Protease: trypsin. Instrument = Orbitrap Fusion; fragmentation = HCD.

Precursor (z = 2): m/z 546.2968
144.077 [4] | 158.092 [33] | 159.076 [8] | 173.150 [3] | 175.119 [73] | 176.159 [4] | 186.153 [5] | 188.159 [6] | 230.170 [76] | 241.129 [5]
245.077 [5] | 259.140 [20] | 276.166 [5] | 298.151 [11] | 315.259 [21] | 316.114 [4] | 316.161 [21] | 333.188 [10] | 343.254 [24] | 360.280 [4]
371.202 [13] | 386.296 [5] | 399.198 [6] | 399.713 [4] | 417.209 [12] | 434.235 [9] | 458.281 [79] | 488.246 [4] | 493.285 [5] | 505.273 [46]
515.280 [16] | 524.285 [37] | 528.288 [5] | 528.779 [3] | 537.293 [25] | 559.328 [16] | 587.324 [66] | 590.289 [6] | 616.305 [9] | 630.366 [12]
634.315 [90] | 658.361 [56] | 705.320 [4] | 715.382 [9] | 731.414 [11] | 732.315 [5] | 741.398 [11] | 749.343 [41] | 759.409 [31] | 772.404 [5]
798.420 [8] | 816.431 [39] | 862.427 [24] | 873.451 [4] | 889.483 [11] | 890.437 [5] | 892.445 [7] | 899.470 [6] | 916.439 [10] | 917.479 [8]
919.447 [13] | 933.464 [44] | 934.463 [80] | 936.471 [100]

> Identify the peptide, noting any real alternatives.
[+229.1629]-LDEATGTR 99%

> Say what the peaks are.
175.119: y1+ | 276.166: y2+ | 333.188: y3+ | 434.235: y4+ | 505.273: y5+ | 634.315: y6+ | 749.343: y7+ | 343.254: b1+ | 458.281: b2+ | 587.324: b3+ | 658.361: b4+ | 759.409: b5+ | 816.431: b6+ | 917.479: b7+ | 158.092: y1-NH3+ | 259.140: y2-NH3+ | 316.161: y3-NH3+ | 417.209: y4-NH3+ | 488.246: y5-NH3+ | 616.305: y6-H2O+ | 732.315: y7-NH3+ | 741.398: b5-H2O+ | 798.420: b6-H2O+ | 899.470: b7-H2O+ | 315.259: a1+ | 559.328: a3+ | 630.366: a4+ | 731.414: a5+ | 889.483: a7+ | 537.293: precursor-H2O++ | 159.076: int. TG | 245.077: int. DE | 316.114: int. DEA | 230.170: tag ion

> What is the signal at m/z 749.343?
The peak at m/z 749.343 is the ion y7+, which here means the last 7 residues (DEATGTR), charge 1+.

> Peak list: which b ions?
b1, b2, b3, b4, b5, b6 and b7.

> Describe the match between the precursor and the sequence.
With a calculated m/z of 546.2983, the error comes to -2.8 ppm.